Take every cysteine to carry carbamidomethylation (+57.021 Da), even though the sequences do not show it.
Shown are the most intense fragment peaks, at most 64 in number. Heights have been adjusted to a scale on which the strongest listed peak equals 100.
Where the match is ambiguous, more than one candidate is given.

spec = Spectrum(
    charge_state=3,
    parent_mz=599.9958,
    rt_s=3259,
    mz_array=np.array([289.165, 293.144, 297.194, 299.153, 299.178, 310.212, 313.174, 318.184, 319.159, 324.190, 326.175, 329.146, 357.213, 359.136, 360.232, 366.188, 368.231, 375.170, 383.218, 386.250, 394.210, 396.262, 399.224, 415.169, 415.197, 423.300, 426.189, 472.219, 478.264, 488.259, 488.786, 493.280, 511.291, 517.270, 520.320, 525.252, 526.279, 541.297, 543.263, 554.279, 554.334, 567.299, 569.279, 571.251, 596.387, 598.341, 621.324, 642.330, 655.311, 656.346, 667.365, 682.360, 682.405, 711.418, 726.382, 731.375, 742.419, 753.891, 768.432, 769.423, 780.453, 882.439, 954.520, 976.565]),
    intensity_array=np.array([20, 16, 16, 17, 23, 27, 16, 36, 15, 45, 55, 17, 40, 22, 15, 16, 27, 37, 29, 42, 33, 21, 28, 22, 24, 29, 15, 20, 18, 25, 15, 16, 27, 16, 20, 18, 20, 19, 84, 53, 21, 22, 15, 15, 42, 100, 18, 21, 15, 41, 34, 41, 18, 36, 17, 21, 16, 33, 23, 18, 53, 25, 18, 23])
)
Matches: {"SIGKPLDGWLKDMPAVA": "99%"}
Molecular formula: C82H132N20O23S; Calculated mass: 1796.9495 Da; Precursor error: +8.9 ppm; Order not shown by the fragments: S1-K4, P5-L6, P14-A17
Assignments: 357.213 = y4, 488.259 = y5, 731.375 = y7, 366.188 = y7(2+), 386.250 = b4, 596.387 = b6, 711.418 = b7, 768.432 = b8, 954.520 = b9, 598.341 = b11(2+), 368.231 = b4-H2O, 326.175 = int PLD, 359.136 = int DGW, 396.262 = int IGKP, 415.169 = int DMPA, 569.279 = int PLDGW, 682.360 = int PLDGWL

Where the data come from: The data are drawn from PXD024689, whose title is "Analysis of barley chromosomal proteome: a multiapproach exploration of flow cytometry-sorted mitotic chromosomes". The biological material was derived from Hordeum vulgare. Formaldehyde-fixed flow-sorted chromosomes were decrosslinked by heat, DNA digested by nuclease, proteins digested with trypsin in-gel or in-solution, peptides fractionated by SCX or reversed-phase microgradient, then nanoLC-MS/MS on a maXis UHR-Q-TOF, top-5 data-dependent CID. Proteins were proteolysed with trypsin. Instrument = maXis.